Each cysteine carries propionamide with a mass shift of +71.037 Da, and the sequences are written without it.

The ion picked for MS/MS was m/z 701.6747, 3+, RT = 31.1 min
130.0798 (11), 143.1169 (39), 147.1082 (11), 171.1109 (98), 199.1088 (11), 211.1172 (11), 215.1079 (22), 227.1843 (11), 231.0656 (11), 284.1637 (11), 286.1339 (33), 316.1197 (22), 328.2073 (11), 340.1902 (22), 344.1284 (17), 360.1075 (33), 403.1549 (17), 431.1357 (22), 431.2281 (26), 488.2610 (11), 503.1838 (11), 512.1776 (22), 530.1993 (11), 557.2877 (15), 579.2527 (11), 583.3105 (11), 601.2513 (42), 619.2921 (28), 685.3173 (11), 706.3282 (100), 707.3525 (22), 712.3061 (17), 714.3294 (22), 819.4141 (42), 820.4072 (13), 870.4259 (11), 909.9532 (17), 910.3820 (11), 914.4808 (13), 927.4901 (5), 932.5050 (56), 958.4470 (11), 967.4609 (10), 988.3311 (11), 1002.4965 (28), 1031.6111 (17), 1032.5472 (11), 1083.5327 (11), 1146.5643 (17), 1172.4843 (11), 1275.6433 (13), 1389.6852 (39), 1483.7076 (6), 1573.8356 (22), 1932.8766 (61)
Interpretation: VADDEALNEDVLLSMGFHK (firm)
PTMs: none | Calculated mass: 2101.9990 Da | Share of listed intensity explained: 50% | Backbone bonds with an ion: 10 of 18 | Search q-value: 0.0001 | Species: Dicentrarchus labrax | Measured neutral mass: 2102.002 Da
Labelled peaks:
143.12: a2
171.11: b2
488.26: y4
530.20: b5
601.25: b6
619.29: y5
706.33: y6
714.33: b7
819.41: y7
914.48: y8-H2O
932.51: y8
958.45: y17-NH3++
1275.64: y11
1389.69: y12
1573.84: y14
1932.88: y17

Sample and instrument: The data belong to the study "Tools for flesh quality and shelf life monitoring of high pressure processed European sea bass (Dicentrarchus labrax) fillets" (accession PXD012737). Species sampled: Dicentrarchus labrax. The study tests how high pressure processing (600 MPa, 25 °C, 5 min) affects the quality and shelf life of European sea bass fillets stored at 2 °C, compared with unprocessed control fillets. Label-free SWATH-MS proteomics was run on pooled myofibrillar and sarcoplasmic protein extracts from control and processed fillets after short-term and long-term storage. Sample details: run type: pooled QC. The protease here was trypsin. These spectra were measured on TripleTOF 5600.